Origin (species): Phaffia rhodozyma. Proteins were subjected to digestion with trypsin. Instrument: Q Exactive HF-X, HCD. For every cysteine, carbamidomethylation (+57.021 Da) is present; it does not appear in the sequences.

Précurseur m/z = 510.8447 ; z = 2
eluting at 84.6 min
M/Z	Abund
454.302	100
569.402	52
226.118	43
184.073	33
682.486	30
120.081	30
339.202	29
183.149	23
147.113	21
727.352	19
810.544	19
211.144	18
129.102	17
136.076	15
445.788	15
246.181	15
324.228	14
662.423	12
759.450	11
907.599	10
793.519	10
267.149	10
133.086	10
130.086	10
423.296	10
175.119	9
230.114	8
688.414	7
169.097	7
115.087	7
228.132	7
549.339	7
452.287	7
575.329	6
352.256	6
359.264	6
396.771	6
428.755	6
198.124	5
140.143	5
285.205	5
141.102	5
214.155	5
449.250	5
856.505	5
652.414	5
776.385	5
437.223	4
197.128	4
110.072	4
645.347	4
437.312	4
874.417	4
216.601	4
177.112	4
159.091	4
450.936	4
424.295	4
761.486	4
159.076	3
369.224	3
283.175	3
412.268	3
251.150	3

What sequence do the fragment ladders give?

Given a precursor m/z of 510.8447 and a charge of 2+, the neutral mass equals 1019.675 Da.

y series, C-terminal end first, starting from the mass of water plus a proton (19.018):
y1 147.113: +128.095 = K
y2 246.181: +99.068 = V
y3 359.264: +113.083 = L/I
y5 569.402: +210.138 = a mass that would fit L/I + P
y6 682.486: +113.084 = L/I
y7 810.544: +128.058 = Q
y8 907.599: +97.055 = P
Interval from the last y ion to the full peptide (MH+): 113.08 = L/I

With a proton (1.007) as the starting point, the b ladder from the N-terminus reads:
b2 211.144: +210.137 = a mass that would fit L/I + P
b3 339.202: +128.058 = Q
b4 452.287: +113.085 = L/I
b5 549.339: +97.052 = P
b6 662.423: +113.084 = L/I
Difference between MH+ less water and the last b ion: 340.25 = a gap (residues unknown)

Answer: the peptide is LPQIPLIVK, with calculated mass 1019.674 Da. The masses do not tell L from I, so that choice is not read from the ladders.

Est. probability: 99%
Interpreted peaks: y1 = 147.11, y2 = 246.18, y3 = 359.26, y5 = 569.40, y5++ = 285.21, y6 = 682.49, y7 = 810.54, y8 = 907.60, y8++ = 454.30, b2 = 211.14, b3 = 339.20, b4 = 452.29, b5 = 549.34, b6 = 662.42, y1-H2O = 129.10, y1-NH3 = 130.09, y7-NH3 = 793.52, y8-NH3++ = 445.79, a2 = 183.15, a4 = 424.30, int PQ-CO = 198.12, int PQ = 226.12, int IPL = 324.23, int PLIV = 423.30, int IPLI = 437.31